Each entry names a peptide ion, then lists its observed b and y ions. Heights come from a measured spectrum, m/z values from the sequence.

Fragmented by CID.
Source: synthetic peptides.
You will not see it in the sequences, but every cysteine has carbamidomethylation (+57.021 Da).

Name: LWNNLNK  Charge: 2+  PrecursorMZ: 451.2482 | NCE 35
147.113 ... 3 <y1>
244.645 ... 2 <y4 2+>
261.156 ... 6 <y2>
300.171 ... 35 <b2>
301.666 ... 5 <y5 2+>
374.240 ... 3 <y3>
394.706 ... 4 <y6 2+>
414.214 ... 4 <b3>
488.283 ... 6 <y4>
528.257 ... 3 <b4>
602.326 ... 100 <y5>
641.341 ... 14 <b5>
755.383 ... 8 <b6>
788.405 ... 13 <y6>

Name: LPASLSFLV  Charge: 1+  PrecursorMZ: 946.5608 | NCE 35
282.181 ... 2 <b3>
369.213 ... 14 <b4>
482.297 ... 17 <b5>
569.329 ... 11 <b6>
578.355 ... 3 <y5>
665.387 ... 5 <y6>
716.398 ... 78 <b7>
736.424 ... 4 <y7>
829.482 ... 100 <b8>
833.477 ... 18 <y8>

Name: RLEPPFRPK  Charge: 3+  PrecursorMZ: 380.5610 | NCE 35
147.113 ... 6 <y1>
200.121 ... 2 <b3 2+>
200.637 ... 2 <y3 2+>
244.166 ... 3 <y2>
248.648 ... 1 <b4 2+>
270.192 ... 12 <b2>
297.174 ... 3 <b5 2+>
322.698 ... 11 <y5 2+>
370.708 ... 9 <b6 2+>
371.224 ... 100 <y6 2+>
399.235 ... 63 <b3>
400.267 ... 16 <y3>
435.745 ... 7 <y7 2+>
448.759 ... 19 <b7 2+>
492.287 ... 3 <y8 2+>
496.288 ... 21 <b4>
497.285 ... 17 <b8 2+>
547.335 ... 17 <y4>
593.341 ... 4 <b5>
644.388 ... 19 <y5>
741.441 ... 2 <y6>

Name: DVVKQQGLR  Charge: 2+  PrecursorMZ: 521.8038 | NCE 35
175.119 ... 5 <y1>
215.103 ... 21 <b2>
288.203 ... 2 <y2>
314.171 ... 7 <b3>
345.224 ... 13 <y3>
365.222 ... 44 <y6 2+>
414.756 ... 85 <y7 2+>
442.266 ... 2 <b4>
464.290 ... 47 <y8 2+>
473.283 ... 31 <y4>
570.325 ... 7 <b5>
601.342 ... 100 <y5>
698.383 ... 3 <b6>
729.437 ... 56 <y6>
828.505 ... 21 <y7>
868.489 ... 2 <b8>

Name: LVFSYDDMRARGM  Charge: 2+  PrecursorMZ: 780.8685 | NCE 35
360.228 ... 4 <b3>
361.183 ... 39 <y6 2+>
363.181 ... 5 <y3>
418.697 ... 41 <y7 2+>
434.218 ... 12 <y4>
447.260 ... 5 <b4>
476.210 ... 4 <y8 2+>
557.742 ... 4 <y9 2+>
564.263 ... 2 <b9 2+>
590.319 ... 9 <y5>
599.782 ... 2 <b10 2+>
601.258 ... 11 <y10 2+>
610.324 ... 6 <b5>
674.792 ... 34 <y11 2+>
677.832 ... 38 <b11 2+>
706.343 ... 17 <b12 2+>
721.360 ... 100 <y6>
724.326 ... 27 <y12 2+>
725.350 ... 16 <b6>
836.387 ... 32 <y7>
840.377 ... 16 <b7>
951.414 ... 4 <y8>
1114.477 ... 2 <y9>
1127.519 ... 10 <b9>
1198.556 ... 2 <b10>
1201.509 ... 5 <y10>
1348.577 ... 2 <y11>

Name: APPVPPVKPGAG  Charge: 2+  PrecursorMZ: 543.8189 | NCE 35
169.097 ... 4 <b2>
266.150 ... 7 <b3>
301.151 ... 1 <y4>
361.713 ... 19 <y8 2+>
365.218 ... 49 <b4>
429.246 ... 2 <y5>
459.774 ... 8 <y10 2+>
462.271 ... 2 <b5>
470.784 ... 2 <b10 2+>
506.303 ... 10 <b11 2+>
508.300 ... 19 <y11 2+>
528.314 ... 1 <y6>
625.367 ... 15 <y7>
658.392 ... 7 <b7>
722.420 ... 100 <y8>
786.487 ... 2 <b8>
821.488 ... 2 <y9>
918.541 ... 21 <y10>

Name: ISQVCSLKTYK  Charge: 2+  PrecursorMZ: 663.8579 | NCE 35
310.176 ... 8 <y2>
329.182 ... 10 <b3>
411.224 ... 24 <y3>
428.250 ... 7 <b4>
450.236 ... 2 <y7 2+>
499.771 ... 7 <y8 2+>
509.273 ... 1 <b9 2+>
539.319 ... 14 <y4>
563.800 ... 32 <y9 2+>
588.281 ... 5 <b5>
590.805 ... 6 <b10 2+>
607.316 ... 100 <y10 2+>
652.403 ... 8 <y5>
675.313 ... 3 <b6>
739.435 ... 25 <y6>
788.397 ... 9 <b7>
899.466 ... 77 <y7>
916.492 ... 6 <b8>
998.534 ... 51 <y8>
1017.540 ... 13 <b9>
1126.593 ... 10 <y9>
1180.603 ... 15 <b10>
1213.625 ... 3 <y10>

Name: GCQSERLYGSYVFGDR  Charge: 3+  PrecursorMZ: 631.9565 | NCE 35
218.059 ... 6 <b2>
290.146 ... 6 <y2>
297.156 ... 2 <y5 2+>
346.118 ... 2 <b3>
347.167 ... 28 <y3>
359.650 ... 2 <b6 2+>
378.687 ... 4 <y6 2+>
416.193 ... 12 <b7 2+>
422.203 ... 3 <y7 2+>
433.150 ... 2 <b4>
450.714 ... 3 <y8 2+>
494.236 ... 82 <y4>
497.724 ... 54 <b8 2+>
526.235 ... 16 <b9 2+>
532.246 ... 15 <y9 2+>
562.193 ... 3 <b5>
569.751 ... 35 <b10 2+>
588.788 ... 6 <y10 2+>
593.304 ... 78 <y5>
651.283 ... 60 <b11 2+>
666.838 ... 8 <y11 2+>
700.817 ... 100 <b12 2+>
718.294 ... 3 <b6>
731.360 ... 8 <y12 2+>
756.367 ... 21 <y6>
774.876 ... 65 <y13 2+>
802.862 ... 9 <b14 2+>
831.378 ... 17 <b7>
838.905 ... 54 <y14 2+>
843.400 ... 13 <y7>
860.375 ... 7 <b15 2+>
900.421 ... 58 <y8>
918.920 ... 2 <y15 2+>
994.441 ... 10 <b8>
1051.463 ... 3 <b9>
1063.484 ... 8 <y9>
1138.495 ... 3 <b10>
1301.558 ... 2 <b11>

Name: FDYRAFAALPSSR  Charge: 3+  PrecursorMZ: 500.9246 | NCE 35
223.622 ... 17 <y4 2+>
263.103 ... 1 <b2>
280.164 ... 4 <y5 2+>
349.183 ... 4 <y3>
400.690 ... 2 <b6 2+>
436.208 ... 5 <b7 2+>
446.236 ... 93 <y4>
471.727 ... 11 <b8 2+>
528.269 ... 100 <b9 2+>
559.320 ... 5 <y5>
576.795 ... 2 <b10 2+>
582.267 ... 1 <b4>
620.311 ... 4 <b11 2+>
630.357 ... 3 <y6>
701.394 ... 1 <y7>
871.410 ... 3 <b7>
942.447 ... 10 <b8>
1055.531 ... 6 <b9>

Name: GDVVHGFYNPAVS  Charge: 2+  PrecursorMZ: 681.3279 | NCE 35
373.208 ... 3 <y4>
487.251 ... 1 <y5>
543.754 ... 1 <b10 2+>
565.273 ... 2 <b6>
579.272 ... 22 <b11 2+>
628.807 ... 100 <b12 2+>
652.817 ... 11 <y12 2+>
875.405 ... 2 <b8>
989.448 ... 6 <b9>
1157.537 ... 5 <b11>

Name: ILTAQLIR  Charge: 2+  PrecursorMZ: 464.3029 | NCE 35
227.175 ... 31 <b2>
288.203 ... 9 <y2>
328.223 ... 9 <b3>
351.219 ... 9 <y6 2+>
399.260 ... 16 <b4>
401.287 ... 9 <y3>
407.761 ... 11 <y7 2+>
527.319 ... 4 <b5>
529.346 ... 13 <y4>
600.383 ... 11 <y5>
640.403 ... 4 <b6>
701.430 ... 100 <y6>
814.515 ... 4 <y7>

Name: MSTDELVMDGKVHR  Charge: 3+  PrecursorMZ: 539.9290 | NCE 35
175.119 ... 2 <y1>
219.080 ... 7 <b2>
298.685 ... 10 <y5 2+>
356.198 ... 2 <y6 2+>
411.246 ... 3 <y3>
421.719 ... 5 <y7 2+>
435.154 ... 2 <b4>
471.253 ... 9 <y8 2+>
592.316 ... 10 <y10 2+>
596.363 ... 2 <y5>
649.830 ... 29 <y11 2+>
700.354 ... 80 <y12 2+>
711.390 ... 1 <y6>
722.334 ... 2 <b13 2+>
743.870 ... 100 <y13 2+>
842.430 ... 1 <y7>

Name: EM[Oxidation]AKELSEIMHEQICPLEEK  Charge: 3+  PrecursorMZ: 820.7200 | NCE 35
259.645 ... 9 <y4 2+>
276.155 ... 19 <y2>
277.085 ... 9 <b2>
303.134 ... 12 <b5 2+>
388.186 ... 6 <y6 2+>
405.198 ... 9 <y3>
467.713 ... 6 <b8 2+>
518.282 ... 3 <y4>
524.255 ... 6 <b9 2+>
573.279 ... 3 <y9 2+>
589.775 ... 6 <b10 2+>
605.260 ... 6 <b5>
615.335 ... 66 <y5>
641.808 ... 78 <y10 2+>
658.305 ... 16 <b11 2+>
707.329 ... 28 <y11 2+>
718.344 ... 9 <b6>
722.826 ... 19 <b12 2+>
763.871 ... 22 <y12 2+>
775.365 ... 66 <y6>
786.855 ... 16 <b13 2+>
805.376 ... 6 <b7>
843.397 ... 22 <b14 2+>
871.908 ... 47 <y14 2+>
888.450 ... 31 <y7>
923.413 ... 22 <b15 2+>
928.450 ... 62 <y15 2+>
934.419 ... 6 <b8>
992.971 ... 100 <y16 2+>
1016.508 ... 38 <y8>
1028.481 ... 12 <b17 2+>
1047.503 ... 12 <b9>
1057.019 ... 31 <y17 2+>
1092.537 ... 66 <y18 2+>
1145.551 ... 53 <y9>
1157.524 ... 22 <b19 2+>
1178.543 ... 12 <b10>
1282.610 ... 22 <y10>
1413.650 ... 6 <y11>

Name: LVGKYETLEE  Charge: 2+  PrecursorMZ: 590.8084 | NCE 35
213.160 ... 12 <b2>
277.103 ... 13 <y2>
345.695 ... 2 <b6 2+>
390.187 ... 6 <y3>
396.219 ... 1 <b7 2+>
398.276 ... 7 <b4>
452.761 ... 1 <b8 2+>
456.221 ... 1 <y7 2+>
484.732 ... 6 <y8 2+>
491.235 ... 13 <y4>
517.282 ... 47 <b9 2+>
534.266 ... 13 <y9 2+>
561.340 ... 11 <b5>
690.382 ... 27 <b6>
783.341 ... 12 <y6>
791.430 ... 11 <b7>
904.514 ... 46 <b8>
911.436 ... 3 <y7>
968.457 ... 100 <y8>
1033.556 ... 37 <b9>
1067.526 ... 3 <y9>